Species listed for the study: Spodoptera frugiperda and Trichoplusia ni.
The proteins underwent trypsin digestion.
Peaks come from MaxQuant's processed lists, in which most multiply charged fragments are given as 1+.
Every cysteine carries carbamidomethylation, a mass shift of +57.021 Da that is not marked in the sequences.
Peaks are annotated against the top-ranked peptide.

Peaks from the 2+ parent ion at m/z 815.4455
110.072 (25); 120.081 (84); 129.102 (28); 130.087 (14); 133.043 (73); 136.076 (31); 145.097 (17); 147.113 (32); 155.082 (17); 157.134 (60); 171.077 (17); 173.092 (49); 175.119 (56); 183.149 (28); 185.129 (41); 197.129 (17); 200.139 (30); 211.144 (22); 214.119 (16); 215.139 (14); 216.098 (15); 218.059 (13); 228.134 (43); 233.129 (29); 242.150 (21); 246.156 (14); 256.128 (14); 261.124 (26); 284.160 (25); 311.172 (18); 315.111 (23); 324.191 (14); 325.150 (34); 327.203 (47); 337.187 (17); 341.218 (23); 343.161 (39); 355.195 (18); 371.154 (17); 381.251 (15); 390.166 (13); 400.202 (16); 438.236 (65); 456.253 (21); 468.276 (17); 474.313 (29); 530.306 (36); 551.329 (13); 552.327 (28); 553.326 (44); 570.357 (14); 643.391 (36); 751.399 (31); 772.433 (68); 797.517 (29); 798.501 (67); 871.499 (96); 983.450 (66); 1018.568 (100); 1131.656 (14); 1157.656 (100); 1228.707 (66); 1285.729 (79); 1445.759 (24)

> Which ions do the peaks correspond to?
175.119: y1
530.306: y5
643.391: y6
772.433: y7
871.499: y8
1018.568: y9
1131.656: y10
1228.707: y11
1285.729: y12
1445.759: y13
185.129: b2
456.253: y4-NH3
157.134: a2
315.111: internal CGP
120.081: immonium F
133.043: immonium C(cam)

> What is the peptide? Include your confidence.
ALCGPLFVELGQAVR [99%]